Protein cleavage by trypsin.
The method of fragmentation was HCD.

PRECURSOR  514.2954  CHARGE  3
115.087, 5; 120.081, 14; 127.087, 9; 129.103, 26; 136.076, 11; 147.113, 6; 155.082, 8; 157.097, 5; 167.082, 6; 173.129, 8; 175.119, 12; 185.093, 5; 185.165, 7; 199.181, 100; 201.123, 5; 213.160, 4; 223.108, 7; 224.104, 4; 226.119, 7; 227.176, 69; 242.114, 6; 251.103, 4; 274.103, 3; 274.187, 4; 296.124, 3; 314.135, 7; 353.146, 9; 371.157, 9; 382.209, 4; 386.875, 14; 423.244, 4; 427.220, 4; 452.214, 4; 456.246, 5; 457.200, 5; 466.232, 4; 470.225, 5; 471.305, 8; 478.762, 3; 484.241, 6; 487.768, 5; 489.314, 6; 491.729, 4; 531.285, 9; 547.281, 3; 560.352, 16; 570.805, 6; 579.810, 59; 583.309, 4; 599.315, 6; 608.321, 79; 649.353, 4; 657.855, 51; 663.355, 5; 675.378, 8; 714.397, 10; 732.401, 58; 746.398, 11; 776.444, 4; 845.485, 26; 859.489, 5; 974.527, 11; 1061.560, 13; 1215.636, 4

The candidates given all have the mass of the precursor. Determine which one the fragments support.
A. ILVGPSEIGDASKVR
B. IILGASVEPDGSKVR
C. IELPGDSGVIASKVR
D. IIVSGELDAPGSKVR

Answer: A, ILVGPSEIGDASKVR. Compare the matched b and y ions: 18 for A, 6 for B, 5 for C and 8 for D.

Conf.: confident
Fragment annotation: 127.087 internal-GP-CO, 129.103 internal-VG-CO, 155.082 internal-GP, 157.097 internal-VG, 167.082 internal-PS-H2O, 175.119 y1, 185.093 internal-PS, 185.165 internal-LV-CO, 199.181 a2, 213.160 internal-LV, 224.104 internal-GPS-H2O, 227.176 b2, 242.114 internal-GPS, 274.103 internal-DAS, 274.187 y2, 296.124 internal-PSE-H2O, 314.135 internal-PSE, 371.157 internal-GPSE, 423.244 y8++, 427.220 internal-PSEI, 471.305 y4-H2O, 478.762 y9-H2O++, 484.241 internal-PSEIG, 487.768 y9++, 489.314 y4, 531.285 y10++, 560.352 y5, 570.805 y11-H2O++, 579.810 y11++, 599.315 y12-H2O++, 608.321 y12++, 657.855 y13++, 675.378 y6, 714.397 y14++, 732.401 y7, 845.485 y8, 974.527 y9, 1061.560 y10, 1215.636 y12